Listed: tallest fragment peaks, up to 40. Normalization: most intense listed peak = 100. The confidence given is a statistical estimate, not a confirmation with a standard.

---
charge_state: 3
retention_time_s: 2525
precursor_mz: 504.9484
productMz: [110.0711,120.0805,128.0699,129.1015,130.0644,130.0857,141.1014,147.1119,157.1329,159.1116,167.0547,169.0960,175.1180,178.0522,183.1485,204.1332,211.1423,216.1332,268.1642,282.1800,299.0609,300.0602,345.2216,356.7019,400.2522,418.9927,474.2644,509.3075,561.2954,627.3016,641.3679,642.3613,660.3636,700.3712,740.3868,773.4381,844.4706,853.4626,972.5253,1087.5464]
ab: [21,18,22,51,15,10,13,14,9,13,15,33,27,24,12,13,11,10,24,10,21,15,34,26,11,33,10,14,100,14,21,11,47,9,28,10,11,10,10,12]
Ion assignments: 175.1180 y1 +R, 345.2216 y3 +GI, 474.2644 y4 +E, 561.2954 y5 +S, 660.3636 y6 +V, 773.4381 y7 +L, 844.4706 y8 +A, 972.5253 y10 +GA, 1087.5464 y11 +D, 700.3712 y14²⁺ +PSK, 211.1423 b2 +IP, 740.3868 b8, 853.4626 b9 +L, 642.3613 y6-H2O, 183.1485 a2
Assignment: IPSKDGAALVSEGIR
Match confidence: firm, 99%
Modifications: none; Intensity explained: 42%; Cleavages seen: 11 of 14; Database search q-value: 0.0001; Protein match: DUF5667 domain-containing protein (NITMOv2_1023, A0A0K2G948); Residues whose order the peaks leave open: S3-K4, G6-A7, G13-I14

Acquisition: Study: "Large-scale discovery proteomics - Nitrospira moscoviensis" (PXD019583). The sample material stems from Nitrospira moscoviensis. The sample: run type: fraction series; strain: M-1; genome: NZ_CP011801.1; material: cells; medium: NOB mineral salts medium with nitrite; setting: membrane bioreactor, steady state; extract: soluble protein fraction, high pH reversed-phase fractionated; fraction: high pH fraction 4. The digest was prepared with trypsin. MS/MS acquired on Q Exactive.